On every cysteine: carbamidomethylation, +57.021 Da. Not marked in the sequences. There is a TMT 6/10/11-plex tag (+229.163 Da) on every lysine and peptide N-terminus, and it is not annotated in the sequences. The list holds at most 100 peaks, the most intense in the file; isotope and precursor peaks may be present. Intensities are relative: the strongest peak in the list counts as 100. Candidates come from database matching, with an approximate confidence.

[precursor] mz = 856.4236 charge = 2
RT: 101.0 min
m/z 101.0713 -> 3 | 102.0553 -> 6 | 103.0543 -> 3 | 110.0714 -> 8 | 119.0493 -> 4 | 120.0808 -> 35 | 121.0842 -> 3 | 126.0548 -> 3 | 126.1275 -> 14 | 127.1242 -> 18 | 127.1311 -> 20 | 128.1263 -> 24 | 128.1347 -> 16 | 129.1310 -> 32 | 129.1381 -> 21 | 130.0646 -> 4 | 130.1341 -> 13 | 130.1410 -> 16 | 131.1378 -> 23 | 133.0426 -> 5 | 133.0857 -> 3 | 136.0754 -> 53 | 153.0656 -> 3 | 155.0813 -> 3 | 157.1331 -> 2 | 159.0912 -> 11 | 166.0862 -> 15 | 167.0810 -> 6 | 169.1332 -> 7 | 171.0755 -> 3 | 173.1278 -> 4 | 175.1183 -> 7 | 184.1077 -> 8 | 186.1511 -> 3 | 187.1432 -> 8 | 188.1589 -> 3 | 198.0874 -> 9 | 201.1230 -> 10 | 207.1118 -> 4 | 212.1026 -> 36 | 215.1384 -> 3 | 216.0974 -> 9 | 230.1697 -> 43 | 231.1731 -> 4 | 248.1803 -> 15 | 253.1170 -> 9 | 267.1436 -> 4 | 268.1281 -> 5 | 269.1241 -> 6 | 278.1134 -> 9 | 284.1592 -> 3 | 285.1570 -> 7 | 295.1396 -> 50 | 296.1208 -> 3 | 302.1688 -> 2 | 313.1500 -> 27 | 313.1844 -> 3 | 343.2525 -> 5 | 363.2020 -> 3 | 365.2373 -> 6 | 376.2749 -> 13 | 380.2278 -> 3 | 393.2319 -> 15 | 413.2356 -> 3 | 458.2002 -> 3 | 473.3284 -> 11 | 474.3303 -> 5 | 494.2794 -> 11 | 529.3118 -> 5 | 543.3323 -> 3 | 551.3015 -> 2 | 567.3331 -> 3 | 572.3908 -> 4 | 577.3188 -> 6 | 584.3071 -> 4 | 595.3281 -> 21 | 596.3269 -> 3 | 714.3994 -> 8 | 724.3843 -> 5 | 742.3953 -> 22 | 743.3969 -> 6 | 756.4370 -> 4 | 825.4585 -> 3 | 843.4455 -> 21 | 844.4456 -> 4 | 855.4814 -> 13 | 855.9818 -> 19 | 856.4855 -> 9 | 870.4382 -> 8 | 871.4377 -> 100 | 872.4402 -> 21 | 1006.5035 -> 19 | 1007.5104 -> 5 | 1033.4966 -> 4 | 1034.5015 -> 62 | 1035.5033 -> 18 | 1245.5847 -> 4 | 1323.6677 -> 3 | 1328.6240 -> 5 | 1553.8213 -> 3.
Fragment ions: Imm-E (102.0553); Imm-F (120.0808); Imm-F M+1 (121.0842); reporter (126.1275); reporter (127.1242); reporter (127.1311); reporter (128.1263); reporter (128.1347); reporter (129.1310); reporter (129.1381); reporter (130.1341); reporter (130.1410); reporter (131.1378); Imm-Y (136.0754); y1 (166.0862); int. IS-28 (173.1278); int. PN-28 (184.1077); int. TI-28 (187.1432); int. NT-18 (198.0874); int. IS (201.1230); int. PN (212.1026); int. TI (215.1384); int. NT (216.0974); whole tag (230.1697); whole tag M+1 (231.1731); y2 (253.1170); int. TIS-18 (284.1592); int. PNT-18 (295.1396); int. TIS (302.1688); int. PNT (313.1500); a1 (365.2373); b1 (393.2319); b2 (494.2794); a3 (567.3331); b3-18 (577.3188); b3 (595.3281); b3 M+1 (596.3269); a4 (714.3994); b4-18 (724.3843); b4 (742.3953); b4 M+1 (743.3969); a5 (843.4455); a5 M+1 (844.4456); b5 (871.4377); b5 M+1 (872.4402); a6 (1006.5035); a6 M+1 (1007.5104); b6 (1034.5015); b6 M+1 (1035.5033); b8 (1245.5847); b9-18 (1328.6240)
Top hit: YTTFEYPNTISF
Reliability: 0.99
Runners-up: none in contention
Elemental formula: C79[13C]4H115N14[15N]O24; Calculated monoisotopic mass: 1710.8344 Da; Mass error: -1.0 ppm; Share of listed intensity explained: 77%; Bonds covered: 9 of 11; Protein match: Beta-2-glycoprotein 1 (APOH, P17690); Position in protein: 97-108; Taxon: Bos taurus; Neutral mass: 1710.833 Da; Termini: one end was not made by the enzyme; Order not shown by the fragments: P7-N8, T9-I10

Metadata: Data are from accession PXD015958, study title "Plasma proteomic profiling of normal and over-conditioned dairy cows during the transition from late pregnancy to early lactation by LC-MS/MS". Sample source (organism): Bos taurus. The sample: strain: Holstein; material: blood plasma. Proteins were digested with trypsin. The experiment used Q Exactive Plus as its mass spectrometer.